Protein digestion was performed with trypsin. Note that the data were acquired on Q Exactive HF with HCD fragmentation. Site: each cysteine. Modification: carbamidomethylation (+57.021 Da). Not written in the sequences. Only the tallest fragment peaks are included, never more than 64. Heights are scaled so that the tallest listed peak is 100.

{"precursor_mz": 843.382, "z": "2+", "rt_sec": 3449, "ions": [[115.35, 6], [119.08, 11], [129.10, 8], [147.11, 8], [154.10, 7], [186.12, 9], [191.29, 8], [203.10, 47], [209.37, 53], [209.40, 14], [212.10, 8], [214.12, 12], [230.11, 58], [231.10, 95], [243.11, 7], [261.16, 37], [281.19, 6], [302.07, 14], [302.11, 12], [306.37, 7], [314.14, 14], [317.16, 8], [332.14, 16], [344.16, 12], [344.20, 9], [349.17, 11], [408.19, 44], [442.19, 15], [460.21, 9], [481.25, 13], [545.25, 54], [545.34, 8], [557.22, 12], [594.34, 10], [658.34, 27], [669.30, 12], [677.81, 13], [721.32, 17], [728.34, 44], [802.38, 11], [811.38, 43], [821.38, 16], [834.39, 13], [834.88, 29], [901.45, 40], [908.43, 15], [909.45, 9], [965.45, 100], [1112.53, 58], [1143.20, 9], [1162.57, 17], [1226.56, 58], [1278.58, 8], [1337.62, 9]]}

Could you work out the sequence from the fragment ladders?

The precursor m/z of 843.382 at charge 2+ translates to a neutral mass of 1684.749 Da.

The y ladder begins at 19.018 (water plus a proton) and is read from the C-terminus:
y1 147.11: +128.09 = K
y ion 261.16: +114.05 = tentatively N, or G + G
y ion 408.19: +147.03 = M(+15.99)
y ion 545.25: +137.06 = H
y ion 658.34: +113.09 = L/I
y ion 908.43: +250.09 = a gap that fits S + Y (order open)
y ion 965.45: +57.02 = G
y ion 1112.53: +147.08 = F
y ion 1226.56: +114.03 = N
End of the y ladder to MH+: 459.20 = a gap, not read here

Reading from the N-terminal end, the b series starts at a proton (1.007):
b2 231.10: +230.09 = a gap that fits E + T, or M + V (order open)
b3 332.14: +101.04 = T
b4 460.21: +128.07 = Q
b6 721.32: +261.11 = a gap that fits F + N (order open)
b ion 1278.58: +557.26 = a gap, not read here

So far the sequence reads (230.09 Da)TQNFG(250.09 Da)LHM(+15.99)(114.05 Da)K, with masses in place of the unread parts. L is written for L/I.

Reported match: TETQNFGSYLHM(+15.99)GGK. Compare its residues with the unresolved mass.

TE accounts for the 230.09 gap (calc. 230.090).
SY accounts for the 250.09 gap (calc. 250.095).
GG accounts for the 114.05 gap (calc. 114.043).
Calculated mass 1684.752 Da; observed 1684.749 Da.

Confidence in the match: very strong
Peak assignments: 129.10: y1-H2O+, 147.11: y1+, 186.12: y2-H2O+, 203.10: a2+, 212.10: internal TQ-H2O, 230.11: internal TQ, 231.10: b2+, 243.11: internal QN, 261.16: y3+, 314.14: b3-H2O+, 332.14: b3+, 344.16: internal TQN, 408.19: y4+, 442.19: b4-H2O+, 460.21: b4+, 481.25: y5-CH4SO+, 545.25: y5+, 557.22: b5-NH3+, 594.34: y6-CH4SO+, 658.34: y6+, 669.30: y12-NH3++, 677.81: y12++, 721.32: b6+, 728.34: y13++, 811.38: parent-CH4SO++, 834.39: parent-H2O++, 834.88: parent-NH3++, 901.45: y9-CH4SO+, 908.43: y8+, 965.45: y9+, 1112.53: y10+, 1162.57: y11-CH4SO+, 1226.56: y11+, 1278.58: b11+